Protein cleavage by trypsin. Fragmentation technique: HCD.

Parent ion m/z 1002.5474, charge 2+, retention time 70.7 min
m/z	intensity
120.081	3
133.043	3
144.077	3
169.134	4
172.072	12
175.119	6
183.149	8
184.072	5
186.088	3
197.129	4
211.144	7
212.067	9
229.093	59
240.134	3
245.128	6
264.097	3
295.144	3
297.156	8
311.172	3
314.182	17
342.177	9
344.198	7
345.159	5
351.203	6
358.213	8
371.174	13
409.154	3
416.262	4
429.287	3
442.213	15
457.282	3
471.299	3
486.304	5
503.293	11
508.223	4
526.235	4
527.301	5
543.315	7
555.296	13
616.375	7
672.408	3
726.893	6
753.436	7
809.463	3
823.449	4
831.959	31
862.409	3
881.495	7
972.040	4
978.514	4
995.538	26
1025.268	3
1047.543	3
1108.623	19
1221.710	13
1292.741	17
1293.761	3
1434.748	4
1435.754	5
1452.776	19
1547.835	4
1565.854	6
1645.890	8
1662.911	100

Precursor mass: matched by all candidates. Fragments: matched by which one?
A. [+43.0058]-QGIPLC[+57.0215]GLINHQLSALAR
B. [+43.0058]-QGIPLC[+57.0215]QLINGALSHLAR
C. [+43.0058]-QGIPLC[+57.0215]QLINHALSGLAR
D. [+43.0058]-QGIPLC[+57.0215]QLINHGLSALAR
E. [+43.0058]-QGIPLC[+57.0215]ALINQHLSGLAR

Result: E, [+43.0058]-QGIPLC[+57.0215]ALINQHLSGLAR. Count of matched b and y ions: 11 for A, 10 for B, 13 for C, 10 for D and 18 for E.

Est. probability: 99%
Peak assignments: 175.12 = y1, 416.26 = y4, 503.29 = y5, 616.38 = y6, 753.44 = y7, 881.50 = y8, 995.54 = y9, 1108.62 = y10, 1221.71 = y11, 1292.74 = y12, 1452.78 = y13, 726.89 = y13(2+), 1565.85 = y14, 1662.91 = y15, 831.96 = y15(2+), 172.07 = b1, 229.09 = b2, 342.18 = b3, 978.51 = y9-NH3, 1435.75 = y13-NH3, 1547.84 = y14-H2O, 1645.89 = y15-NH3, 823.45 = y15-NH3(2+), 212.07 = b2-NH3, 144.08 = a1, 314.18 = a3, 183.15 = int. IP-CO, 211.14 = int. IP, 345.16 = int. LC[+57.0215]A, 371.17 = int. PLC[+57.0215], 442.21 = int. PLC[+57.0215]A, 555.30 = int. PLC[+57.0215]AL, 133.04 = C(cam) immonium